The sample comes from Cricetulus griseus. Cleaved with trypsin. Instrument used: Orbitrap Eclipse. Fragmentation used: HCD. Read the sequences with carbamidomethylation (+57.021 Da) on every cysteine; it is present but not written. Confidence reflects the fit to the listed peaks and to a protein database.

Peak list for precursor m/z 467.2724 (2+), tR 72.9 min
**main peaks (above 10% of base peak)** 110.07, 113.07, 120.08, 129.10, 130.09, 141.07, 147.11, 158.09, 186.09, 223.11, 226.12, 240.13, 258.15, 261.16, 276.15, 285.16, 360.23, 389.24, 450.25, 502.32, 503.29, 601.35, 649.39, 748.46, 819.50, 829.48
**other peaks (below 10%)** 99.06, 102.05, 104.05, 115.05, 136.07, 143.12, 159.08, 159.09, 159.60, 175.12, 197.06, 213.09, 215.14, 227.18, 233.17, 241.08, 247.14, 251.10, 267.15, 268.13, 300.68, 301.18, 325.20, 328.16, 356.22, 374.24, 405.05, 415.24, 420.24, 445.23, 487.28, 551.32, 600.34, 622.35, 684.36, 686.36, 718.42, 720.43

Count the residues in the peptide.
It contains 8 residues.

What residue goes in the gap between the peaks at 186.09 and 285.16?
A difference of 99.07 is observed; it matches valine (V), residue mass 99.07.

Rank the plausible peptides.
NAVFLLEK
Match confidence: confident, 99%

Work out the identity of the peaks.
649.39 (y(5)) | 158.09 (a(2)) | 186.09 (b(2)) | 748.46 (y(6)) | 389.24 (y(3)) | 502.32 (y(4)) | 285.16 (b(3)) | 129.10 (y(1)-H2O) | 120.08 (immonium F) | 147.11 (y(1)) | 360.23 (int VFL) | 276.15 (y(2)) | 258.15 (y(2)-H2O) | 261.16 (int FL) | 130.09 (y(1)-NH3) | 819.50 (y(7)) | 247.14 (int VF) | 268.13 (b(3)-NH3) | 374.24 (int FLL) | 227.18 (int LL) | 325.20 (y(5)++) | 267.15 (b(3)-H2O) | 102.05 (immonium E) | 233.17 (int FL-CO)

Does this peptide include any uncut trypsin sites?
No, none.